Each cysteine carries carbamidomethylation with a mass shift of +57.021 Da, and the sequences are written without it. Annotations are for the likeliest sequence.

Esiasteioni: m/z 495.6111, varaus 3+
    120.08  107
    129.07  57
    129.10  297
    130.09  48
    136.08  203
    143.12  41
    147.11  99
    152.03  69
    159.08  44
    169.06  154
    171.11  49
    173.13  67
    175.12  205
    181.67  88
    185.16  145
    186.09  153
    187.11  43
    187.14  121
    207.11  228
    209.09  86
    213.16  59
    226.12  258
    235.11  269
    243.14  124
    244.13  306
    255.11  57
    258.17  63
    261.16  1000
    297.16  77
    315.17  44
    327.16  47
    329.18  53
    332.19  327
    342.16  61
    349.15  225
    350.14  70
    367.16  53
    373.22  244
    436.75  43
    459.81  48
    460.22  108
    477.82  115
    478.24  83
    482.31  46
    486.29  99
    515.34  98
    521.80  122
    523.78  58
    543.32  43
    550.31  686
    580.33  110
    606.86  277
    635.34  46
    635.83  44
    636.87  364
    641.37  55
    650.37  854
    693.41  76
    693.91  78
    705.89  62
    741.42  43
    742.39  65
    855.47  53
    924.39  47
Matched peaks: 175.12 = y1 | 515.34 = y4 | 258.17 = y4(2+) | 436.75 = y7(2+) | 486.29 = y8(2+) | 521.80 = y9(2+) | 550.31 = y10(2+) | 606.86 = y11(2+) | 650.37 = y12(2+) | 186.09 = b2 | 641.37 = y12-H2O(2+) | 705.89 = y13-NH3(2+) | 169.06 = b2-NH3 | 255.11 = b3-H2O | 329.18 = int QSL
Proposed sequence: GQSLGAVIEDALRR
Conf.: high
Explained intensity: 32%; Backbone bonds with an ion: 8 of 13; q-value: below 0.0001

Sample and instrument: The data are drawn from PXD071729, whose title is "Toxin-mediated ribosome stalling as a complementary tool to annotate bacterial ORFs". The analysed material came from Mycobacterium tuberculosis H37Rv. Proteins were cut into peptides with trypsin. Analysis was carried out on Orbitrap Eclipse.